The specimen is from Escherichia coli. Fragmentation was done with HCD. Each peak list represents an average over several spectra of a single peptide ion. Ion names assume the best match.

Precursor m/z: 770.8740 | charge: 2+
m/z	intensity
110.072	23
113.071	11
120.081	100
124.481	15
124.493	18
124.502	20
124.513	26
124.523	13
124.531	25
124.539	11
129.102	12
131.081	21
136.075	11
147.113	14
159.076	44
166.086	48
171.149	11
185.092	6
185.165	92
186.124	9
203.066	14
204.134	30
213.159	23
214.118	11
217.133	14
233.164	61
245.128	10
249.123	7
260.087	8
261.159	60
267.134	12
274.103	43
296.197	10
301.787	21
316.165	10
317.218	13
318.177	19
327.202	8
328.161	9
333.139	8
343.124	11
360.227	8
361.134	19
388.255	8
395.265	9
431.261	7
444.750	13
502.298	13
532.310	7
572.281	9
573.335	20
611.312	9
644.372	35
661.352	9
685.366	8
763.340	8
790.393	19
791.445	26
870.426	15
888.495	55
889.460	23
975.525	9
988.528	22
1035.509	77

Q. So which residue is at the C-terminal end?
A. That is lysine (K).

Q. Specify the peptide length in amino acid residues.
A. Residue count: 15.

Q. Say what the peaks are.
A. 120.081 [imm F]; 185.165 [a2]; 888.495 [y9]; 644.372 [y7]; 204.134 [y2]; 791.445 [y8]; 213.159 [b2]; 573.335 [y6]; 147.113 [y1]; 317.218 [y3]; 444.750 [y9²⁺]; 502.298 [y5]; 129.102 [y1-H2O]; 296.197 [b3-H3PO4]; 316.165 [internal PFA]; 975.525 [y10]; 572.281 [internal PFAANA]; 328.161 [internal AANA]; 186.124 [y2-H2O]; 260.087 [internal GDS]; 388.255 [y4]

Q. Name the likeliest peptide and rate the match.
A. VLT(ph)GDSPFAANALGK, very strong